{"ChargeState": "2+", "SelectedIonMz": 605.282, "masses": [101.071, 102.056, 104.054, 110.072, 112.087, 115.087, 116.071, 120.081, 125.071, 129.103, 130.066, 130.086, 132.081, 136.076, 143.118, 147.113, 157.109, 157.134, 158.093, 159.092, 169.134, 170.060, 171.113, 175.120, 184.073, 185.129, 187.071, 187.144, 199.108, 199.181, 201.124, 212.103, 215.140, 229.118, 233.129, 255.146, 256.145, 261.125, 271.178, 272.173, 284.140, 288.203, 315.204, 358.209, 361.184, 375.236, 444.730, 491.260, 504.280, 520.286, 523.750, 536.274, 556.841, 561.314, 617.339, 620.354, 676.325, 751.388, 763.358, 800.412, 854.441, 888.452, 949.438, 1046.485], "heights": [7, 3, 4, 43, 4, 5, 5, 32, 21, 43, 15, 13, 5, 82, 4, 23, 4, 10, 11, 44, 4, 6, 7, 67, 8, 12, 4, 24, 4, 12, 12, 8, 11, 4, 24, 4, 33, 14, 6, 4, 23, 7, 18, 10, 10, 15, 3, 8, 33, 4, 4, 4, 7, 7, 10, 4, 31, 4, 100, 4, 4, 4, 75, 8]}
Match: YPWSGDESLR - 99%
Molecular formula: C54H76N14O18; Monoisotopic mass: 1208.5462 Da; Share of listed intensity explained: 59%; Cleavages seen: 8 of 9; Protein: Phenylalanine--tRNA ligase alpha subunit (NCU05095, Q1K5N8); Protein's organism: Neurospora crassa; Measured neutral mass: 1208.549 Da
Marked peaks:
immonium E: 102.056
immonium R-NH3: 112.087
immonium Y: 136.076
y1-H2O: 157.109
y1-NH3: 158.093
immonium W: 159.092
y1: 175.120
SL internal: 201.124
a2: 233.129
PW-CO internal: 256.145
b2: 261.125
y2-NH3: 271.178
PW internal: 284.140
y2: 288.203
y3-NH3: 358.209
y3: 375.236
y4: 504.280
y9(2+): 523.750
y6: 676.325
y7: 763.358
y8: 949.438
y9: 1046.485

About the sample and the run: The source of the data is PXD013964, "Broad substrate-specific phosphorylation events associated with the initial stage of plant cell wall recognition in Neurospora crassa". Sample source (organism): Neurospora crassa. Conditions of this sample: strain: FGSC 2489; genotype: wild type; medium: Vogel's salts, pre-grown on 2% sucrose; treatment: D-xylose; dose: 2 mM; time: 2 minute. Protein digestion was performed with trypsin. Spectra from Q Exactive.